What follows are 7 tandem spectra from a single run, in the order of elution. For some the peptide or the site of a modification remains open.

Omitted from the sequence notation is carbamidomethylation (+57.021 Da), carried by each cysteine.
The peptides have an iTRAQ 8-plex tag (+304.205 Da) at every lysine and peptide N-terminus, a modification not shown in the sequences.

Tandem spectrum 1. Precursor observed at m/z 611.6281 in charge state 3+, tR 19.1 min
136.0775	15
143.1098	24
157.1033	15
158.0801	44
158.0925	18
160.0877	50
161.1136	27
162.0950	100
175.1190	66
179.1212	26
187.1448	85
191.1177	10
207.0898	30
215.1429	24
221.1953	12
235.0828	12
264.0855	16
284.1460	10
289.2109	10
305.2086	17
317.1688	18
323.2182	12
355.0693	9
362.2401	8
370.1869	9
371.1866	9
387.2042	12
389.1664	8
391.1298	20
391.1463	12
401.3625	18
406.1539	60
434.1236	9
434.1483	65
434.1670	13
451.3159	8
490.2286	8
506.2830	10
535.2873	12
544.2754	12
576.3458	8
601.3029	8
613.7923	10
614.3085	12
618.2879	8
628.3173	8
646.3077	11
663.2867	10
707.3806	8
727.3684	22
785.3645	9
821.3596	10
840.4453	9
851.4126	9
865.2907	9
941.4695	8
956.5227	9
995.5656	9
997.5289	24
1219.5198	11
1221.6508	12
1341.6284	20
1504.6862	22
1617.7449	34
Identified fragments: no ion series assigned
Ranked matches: none found

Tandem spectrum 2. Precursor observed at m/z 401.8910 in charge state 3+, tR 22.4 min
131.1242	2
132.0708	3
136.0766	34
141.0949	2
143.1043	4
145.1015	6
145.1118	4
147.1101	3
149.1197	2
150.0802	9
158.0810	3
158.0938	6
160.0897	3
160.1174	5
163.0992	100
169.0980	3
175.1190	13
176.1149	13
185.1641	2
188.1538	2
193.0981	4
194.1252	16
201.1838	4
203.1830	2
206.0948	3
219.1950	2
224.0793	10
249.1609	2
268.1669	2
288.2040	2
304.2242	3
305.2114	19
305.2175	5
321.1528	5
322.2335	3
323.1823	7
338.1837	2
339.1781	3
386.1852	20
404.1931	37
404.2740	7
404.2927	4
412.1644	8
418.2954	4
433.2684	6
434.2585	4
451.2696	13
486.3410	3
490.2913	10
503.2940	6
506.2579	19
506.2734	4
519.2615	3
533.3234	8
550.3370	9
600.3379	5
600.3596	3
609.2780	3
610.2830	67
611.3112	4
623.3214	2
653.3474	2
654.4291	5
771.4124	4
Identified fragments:
175.1190  y1 +R
338.1837  y2 +Y
451.2696  y3 +I
418.2954  b1 +L
533.3234  b2 +D
158.0938  y1-NH3
321.1528  y2-NH3
136.0766  immonium Y
305.2114  intact tag
Ranked matches:
1. LDGYIYR (prob. 60%)

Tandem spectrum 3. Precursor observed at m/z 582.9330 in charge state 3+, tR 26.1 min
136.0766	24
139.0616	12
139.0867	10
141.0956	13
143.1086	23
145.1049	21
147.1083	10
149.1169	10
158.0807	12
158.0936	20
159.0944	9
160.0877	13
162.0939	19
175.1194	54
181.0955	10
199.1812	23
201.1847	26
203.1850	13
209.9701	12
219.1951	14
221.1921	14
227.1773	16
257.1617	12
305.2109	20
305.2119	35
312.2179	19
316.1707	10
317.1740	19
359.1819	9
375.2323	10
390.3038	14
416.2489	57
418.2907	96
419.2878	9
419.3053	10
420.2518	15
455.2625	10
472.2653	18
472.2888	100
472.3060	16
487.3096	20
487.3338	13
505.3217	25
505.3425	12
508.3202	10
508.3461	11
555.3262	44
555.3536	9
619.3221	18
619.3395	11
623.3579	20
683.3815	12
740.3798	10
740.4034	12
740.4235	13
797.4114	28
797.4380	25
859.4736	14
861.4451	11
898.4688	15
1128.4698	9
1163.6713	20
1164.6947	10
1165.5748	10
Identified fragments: no ion series assigned
Ranked matches: unassigned

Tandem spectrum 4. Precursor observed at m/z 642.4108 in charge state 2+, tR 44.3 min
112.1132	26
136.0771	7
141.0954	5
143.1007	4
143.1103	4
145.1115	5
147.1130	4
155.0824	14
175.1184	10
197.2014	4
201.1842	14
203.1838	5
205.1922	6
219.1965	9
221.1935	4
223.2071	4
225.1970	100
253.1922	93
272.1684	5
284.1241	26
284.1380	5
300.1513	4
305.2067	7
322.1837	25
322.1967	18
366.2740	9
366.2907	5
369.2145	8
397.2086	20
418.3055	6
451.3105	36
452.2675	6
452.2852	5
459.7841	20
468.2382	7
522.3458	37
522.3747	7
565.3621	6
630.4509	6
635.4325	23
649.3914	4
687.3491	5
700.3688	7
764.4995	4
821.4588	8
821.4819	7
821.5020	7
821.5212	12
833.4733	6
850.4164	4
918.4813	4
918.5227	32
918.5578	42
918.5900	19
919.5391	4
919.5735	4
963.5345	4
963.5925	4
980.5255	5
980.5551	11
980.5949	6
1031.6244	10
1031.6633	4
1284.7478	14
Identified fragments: no ion series assigned
Ranked matches: unassigned

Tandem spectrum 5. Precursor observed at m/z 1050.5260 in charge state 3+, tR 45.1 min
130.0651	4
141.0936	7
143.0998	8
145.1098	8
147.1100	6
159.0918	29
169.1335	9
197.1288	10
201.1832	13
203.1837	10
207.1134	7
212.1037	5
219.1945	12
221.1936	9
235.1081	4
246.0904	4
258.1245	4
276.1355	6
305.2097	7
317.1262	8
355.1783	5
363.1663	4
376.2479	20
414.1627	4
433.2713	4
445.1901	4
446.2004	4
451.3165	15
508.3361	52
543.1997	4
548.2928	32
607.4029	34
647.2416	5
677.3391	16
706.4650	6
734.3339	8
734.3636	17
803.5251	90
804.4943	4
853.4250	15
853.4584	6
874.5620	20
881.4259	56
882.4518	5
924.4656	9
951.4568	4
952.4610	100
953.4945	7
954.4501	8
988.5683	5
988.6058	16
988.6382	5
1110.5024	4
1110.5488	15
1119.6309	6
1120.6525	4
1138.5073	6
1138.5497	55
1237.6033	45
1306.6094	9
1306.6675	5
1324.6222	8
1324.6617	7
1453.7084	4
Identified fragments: no ion series assigned
Ranked matches: no reliable match

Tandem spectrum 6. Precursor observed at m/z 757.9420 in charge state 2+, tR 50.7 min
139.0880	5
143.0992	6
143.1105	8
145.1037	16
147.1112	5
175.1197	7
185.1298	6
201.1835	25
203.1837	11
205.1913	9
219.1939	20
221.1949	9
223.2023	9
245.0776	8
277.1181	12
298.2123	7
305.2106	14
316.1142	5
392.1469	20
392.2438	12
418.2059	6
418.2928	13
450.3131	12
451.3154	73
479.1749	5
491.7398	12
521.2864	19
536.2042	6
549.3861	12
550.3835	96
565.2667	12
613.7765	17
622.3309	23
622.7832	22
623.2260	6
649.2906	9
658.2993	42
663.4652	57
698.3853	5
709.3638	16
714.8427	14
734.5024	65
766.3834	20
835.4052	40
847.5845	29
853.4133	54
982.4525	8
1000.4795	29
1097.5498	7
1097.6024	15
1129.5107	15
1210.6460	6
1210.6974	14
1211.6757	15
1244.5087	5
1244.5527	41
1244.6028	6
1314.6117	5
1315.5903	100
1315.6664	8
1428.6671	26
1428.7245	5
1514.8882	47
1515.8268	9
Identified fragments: no ion series assigned
Ranked matches: no confident match

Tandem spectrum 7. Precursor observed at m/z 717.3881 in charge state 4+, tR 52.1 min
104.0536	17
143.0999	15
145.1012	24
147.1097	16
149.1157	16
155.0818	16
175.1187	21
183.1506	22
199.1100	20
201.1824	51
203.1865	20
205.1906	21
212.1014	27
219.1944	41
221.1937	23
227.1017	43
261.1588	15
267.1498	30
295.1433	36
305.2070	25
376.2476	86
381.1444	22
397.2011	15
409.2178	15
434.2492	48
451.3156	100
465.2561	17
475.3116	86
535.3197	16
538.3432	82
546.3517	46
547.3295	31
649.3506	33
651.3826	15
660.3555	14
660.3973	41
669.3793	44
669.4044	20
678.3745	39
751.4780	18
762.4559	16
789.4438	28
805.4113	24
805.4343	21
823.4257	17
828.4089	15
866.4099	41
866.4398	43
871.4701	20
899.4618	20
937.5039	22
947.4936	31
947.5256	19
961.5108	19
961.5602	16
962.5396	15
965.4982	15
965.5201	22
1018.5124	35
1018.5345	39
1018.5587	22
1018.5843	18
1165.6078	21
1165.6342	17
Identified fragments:
451.3156  y1 +K
434.2492  b1 +E
547.3295  b2 +L
678.3745  b3 +M
866.4398  b5 +MG
965.5201  b6 +V
660.3555  b3-H2O
947.4936  b6-H2O
937.5039  a6
104.0536  immonium M
Ranked matches:
1. ELMMGVLGPLSIDPNMLTAQK (prob. 75%)

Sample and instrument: The sample analysed here came from Felis catus. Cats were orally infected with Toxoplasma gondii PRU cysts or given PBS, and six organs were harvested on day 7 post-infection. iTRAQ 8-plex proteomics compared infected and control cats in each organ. The sample: time: 7 days post-infection. Digested with trypsin. Mass spectrometer used: TripleTOF 5600.